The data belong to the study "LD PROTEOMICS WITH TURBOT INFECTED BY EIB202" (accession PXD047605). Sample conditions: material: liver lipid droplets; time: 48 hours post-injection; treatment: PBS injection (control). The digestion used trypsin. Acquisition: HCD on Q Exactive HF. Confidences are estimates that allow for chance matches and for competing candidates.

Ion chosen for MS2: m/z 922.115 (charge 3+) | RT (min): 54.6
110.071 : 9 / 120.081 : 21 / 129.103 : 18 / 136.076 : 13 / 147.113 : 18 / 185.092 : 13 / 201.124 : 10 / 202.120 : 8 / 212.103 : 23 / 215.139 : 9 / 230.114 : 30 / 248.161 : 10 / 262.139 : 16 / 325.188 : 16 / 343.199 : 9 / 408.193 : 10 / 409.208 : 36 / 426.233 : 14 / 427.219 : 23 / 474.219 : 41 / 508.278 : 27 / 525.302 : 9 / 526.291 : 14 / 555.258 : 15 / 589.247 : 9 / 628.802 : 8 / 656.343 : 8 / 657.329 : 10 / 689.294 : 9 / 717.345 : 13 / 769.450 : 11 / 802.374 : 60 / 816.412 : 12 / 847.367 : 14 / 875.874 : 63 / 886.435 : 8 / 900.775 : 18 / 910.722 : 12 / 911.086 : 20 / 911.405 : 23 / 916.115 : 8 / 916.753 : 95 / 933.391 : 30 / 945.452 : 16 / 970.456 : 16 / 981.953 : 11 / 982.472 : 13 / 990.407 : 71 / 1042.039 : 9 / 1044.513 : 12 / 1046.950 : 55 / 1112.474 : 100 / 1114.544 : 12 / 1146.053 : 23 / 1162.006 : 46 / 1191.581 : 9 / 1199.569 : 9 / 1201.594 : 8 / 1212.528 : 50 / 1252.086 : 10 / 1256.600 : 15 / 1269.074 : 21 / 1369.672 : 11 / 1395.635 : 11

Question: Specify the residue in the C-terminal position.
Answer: It is lysine (K).

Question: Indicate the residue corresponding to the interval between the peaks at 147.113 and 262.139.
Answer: Delta = 115.026; match: aspartate (D) (residue mass 115.027).

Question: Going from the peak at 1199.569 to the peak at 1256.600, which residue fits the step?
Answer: That is a gap of 57.031, so it matches glycine (G) (residue mass 57.021).

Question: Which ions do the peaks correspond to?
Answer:
147.113 → y(1)
262.139 → y(2)
474.219 → y(4)
589.247 → y(5)
717.345 → y(6)
816.412 → y(7)
945.452 → y(8)
1044.513 → y(9)
1191.581 → y(10)
1395.635 → y(12)
689.294 → b(5)
802.374 → b(6)
970.456 → b(8)
1199.569 → b(10)
1256.600 → b(11)
628.802 → b(11)++
1369.672 → b(12)
1146.053 → b(20)++
1252.086 → b(22)++
129.103 → y(1)-H2O
900.775 → prec-CH4SO+++
916.115 → prec-H2O+++
343.199 → internal-VKD
120.081 → Imm-F
136.076 → Imm-Y

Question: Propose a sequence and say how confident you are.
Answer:
#1 (-17.03)-QREEYLPATQGLGM(+15.99)FVEVKDPDDK, probability 0.90

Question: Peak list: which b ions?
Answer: b5, b6, b8, b10, b11, b12, b20 and b22.

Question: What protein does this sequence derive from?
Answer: TMED9 HSGP25L2G (tmed9, A0A2U9C509), residues 101 to 124.

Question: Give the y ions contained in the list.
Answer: y1, y2, y4, y5, y6, y7, y8, y9, y10 and y12.